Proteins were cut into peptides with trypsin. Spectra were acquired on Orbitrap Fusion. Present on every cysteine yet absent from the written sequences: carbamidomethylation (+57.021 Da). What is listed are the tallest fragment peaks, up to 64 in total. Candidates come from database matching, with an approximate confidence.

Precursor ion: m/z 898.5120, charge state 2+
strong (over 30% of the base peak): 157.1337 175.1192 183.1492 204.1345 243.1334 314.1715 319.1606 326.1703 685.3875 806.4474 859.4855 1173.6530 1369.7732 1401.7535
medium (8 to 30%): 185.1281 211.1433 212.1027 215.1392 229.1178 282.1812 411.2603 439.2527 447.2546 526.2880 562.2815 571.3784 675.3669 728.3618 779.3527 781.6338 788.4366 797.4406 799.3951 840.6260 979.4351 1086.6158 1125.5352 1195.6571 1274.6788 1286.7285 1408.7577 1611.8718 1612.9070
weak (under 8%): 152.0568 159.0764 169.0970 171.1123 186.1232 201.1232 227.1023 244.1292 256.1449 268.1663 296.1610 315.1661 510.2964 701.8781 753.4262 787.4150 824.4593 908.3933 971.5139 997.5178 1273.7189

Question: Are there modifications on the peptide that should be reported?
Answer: Yes, deamidation on N15.

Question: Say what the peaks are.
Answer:
  157.1337 a2
  183.1492 internal-LP-CO
  185.1281 b2
  186.1232 y2-H2O
  201.1232 internal-LS
  204.1345 y2
  211.1433 internal-LP
  229.1178 internal-ID
  244.1292 internal-DK
  282.1812 b3
  315.1661 internal-LSN
  319.1606 y3
  326.1703 internal-PID
  439.2527 internal-LPID
  447.2546 y4
  510.2964 b5
  526.2880 internal-PIDLS
  562.2815 y5
  675.3669 y6
  797.4406 y15-H2O++
  806.4474 y15++
  824.4593 b8
  859.4855 y8
  1086.6158 y10
  1173.6530 y11
  1286.7285 y12
  1401.7535 y13
  1611.8718 y15

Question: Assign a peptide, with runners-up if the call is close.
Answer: ALPIDLSNLALLDKN[Deamidated]GK [near certain, 99%]

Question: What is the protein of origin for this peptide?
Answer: Large ribosomal subunit protein uL24 (rplX, Q5LW47, Ruegeria pomeroyi), residues 61 to 77.